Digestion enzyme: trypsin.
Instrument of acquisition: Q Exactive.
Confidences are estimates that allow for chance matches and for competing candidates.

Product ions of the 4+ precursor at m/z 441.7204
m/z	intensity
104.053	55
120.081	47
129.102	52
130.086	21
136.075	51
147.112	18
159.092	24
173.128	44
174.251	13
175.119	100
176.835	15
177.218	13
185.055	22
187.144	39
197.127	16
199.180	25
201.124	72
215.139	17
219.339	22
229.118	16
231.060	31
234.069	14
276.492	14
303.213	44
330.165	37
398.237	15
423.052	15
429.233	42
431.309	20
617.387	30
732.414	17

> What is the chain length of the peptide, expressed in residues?
Residue count: 14.

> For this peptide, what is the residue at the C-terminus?
Residue: arginine (R).

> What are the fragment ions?
175.119 y1; 303.213 y2; 431.309 y3; 617.387 y4; 732.414 y5; 201.124 b2; 429.233 b4; 173.128 a2; 187.144 TL-CO internal; 197.127 TL-H2O internal; 215.139 TL internal; 229.118 LD internal; 231.060 DD internal; 330.165 TLD internal; 104.053 immonium M; 159.092 immonium W

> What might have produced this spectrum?
VTLDMLDDEDWKKR
How sure: very high

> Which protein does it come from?
Uncharacterized protein YpgR (ypgR, P54169), residues 210 to 223.

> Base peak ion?
The identity of the m/z 175.119 peak is y1: the last residue (R), charge 1+.

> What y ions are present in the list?
y1, y2, y3, y4 and y5.